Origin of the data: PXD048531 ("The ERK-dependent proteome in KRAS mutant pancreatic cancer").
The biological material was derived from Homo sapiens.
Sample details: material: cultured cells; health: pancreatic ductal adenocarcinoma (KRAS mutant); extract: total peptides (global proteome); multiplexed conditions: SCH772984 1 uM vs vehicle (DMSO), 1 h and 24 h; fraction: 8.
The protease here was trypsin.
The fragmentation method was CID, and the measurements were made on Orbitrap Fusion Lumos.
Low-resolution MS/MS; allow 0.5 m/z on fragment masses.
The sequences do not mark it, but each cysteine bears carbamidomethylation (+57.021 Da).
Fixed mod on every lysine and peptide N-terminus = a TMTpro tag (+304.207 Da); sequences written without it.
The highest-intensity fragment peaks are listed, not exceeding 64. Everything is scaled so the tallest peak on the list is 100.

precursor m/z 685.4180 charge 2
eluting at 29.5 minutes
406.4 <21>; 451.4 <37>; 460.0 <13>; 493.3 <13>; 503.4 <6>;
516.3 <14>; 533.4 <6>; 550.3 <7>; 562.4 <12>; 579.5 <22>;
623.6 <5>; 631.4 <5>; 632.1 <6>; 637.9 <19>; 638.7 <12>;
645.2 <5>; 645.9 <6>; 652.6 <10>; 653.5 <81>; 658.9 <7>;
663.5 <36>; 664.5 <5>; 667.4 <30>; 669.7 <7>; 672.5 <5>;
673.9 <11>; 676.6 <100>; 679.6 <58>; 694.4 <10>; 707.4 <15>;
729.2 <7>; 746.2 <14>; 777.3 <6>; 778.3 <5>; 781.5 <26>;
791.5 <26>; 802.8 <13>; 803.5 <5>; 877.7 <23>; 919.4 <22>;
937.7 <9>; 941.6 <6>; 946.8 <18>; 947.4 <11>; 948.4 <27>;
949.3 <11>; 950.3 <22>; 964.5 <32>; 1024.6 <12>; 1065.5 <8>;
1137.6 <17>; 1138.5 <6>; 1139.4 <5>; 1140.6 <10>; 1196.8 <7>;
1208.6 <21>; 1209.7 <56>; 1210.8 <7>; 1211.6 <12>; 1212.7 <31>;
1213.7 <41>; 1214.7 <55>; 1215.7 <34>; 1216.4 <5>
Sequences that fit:
#1 TSGLQQK: 0.99
Mods: only the fixed ones | Chemical formula: C47[13C]14H106N12[15N]4O18 | Calculated monoisotopic mass: 1368.8222 Da | Error: -0.6 ppm | Matched intensity: 32% | Bonds covered: 6 of 6 | Source protein: Mortality factor 4-like protein 1 (MORF4L1, Q9UBU8) | Protein positions: 137-143 | Neutral mass: 1368.821 Da | Order not shown by the fragments: none
Annotated peaks:
406.4 <21> = b1; 451.4 <37> = y1; 460.0 <13> = none; 493.3 <13> = b2; 503.4 <6> = none;
516.3 <14> = none; 533.4 <6> = none; 550.3 <7> = b3; 562.4 <12> = y2-NH3; 579.5 <22> = y2;
623.6 <5> = none; 631.4 <5> = none; 632.1 <6> = none; 637.9 <19> = none; 638.7 <12> = none;
645.2 <5> = none; 645.9 <6> = none; 652.6 <10> = none; 653.5 <81> = none; 658.9 <7> = none;
663.5 <36> = b4; 664.5 <5> = b4 isotope; 667.4 <30> = none; 669.7 <7> = none; 672.5 <5> = none;
673.9 <11> = none; 676.6 <100> = p-H2O++; 679.6 <58> = none; 694.4 <10> = none; 707.4 <15> = y3;
729.2 <7> = none; 746.2 <14> = none; 777.3 <6> = none; 778.3 <5> = none; 781.5 <26> = none;
791.5 <26> = b5; 802.8 <13> = none; 803.5 <5> = y4-NH3; 877.7 <23> = y5; 919.4 <22> = b6;
937.7 <9> = none; 941.6 <6> = none; 946.8 <18> = none; 947.4 <11> = none; 948.4 <27> = none;
949.3 <11> = none; 950.3 <22> = none; 964.5 <32> = y6; 1024.6 <12> = none; 1065.5 <8> = none;
1137.6 <17> = none; 1138.5 <6> = none; 1139.4 <5> = none; 1140.6 <10> = none; 1196.8 <7> = none;
1208.6 <21> = none; 1209.7 <56> = none; 1210.8 <7> = none; 1211.6 <12> = none; 1212.7 <31> = none;
1213.7 <41> = none; 1214.7 <55> = none; 1215.7 <34> = none; 1216.4 <5> = none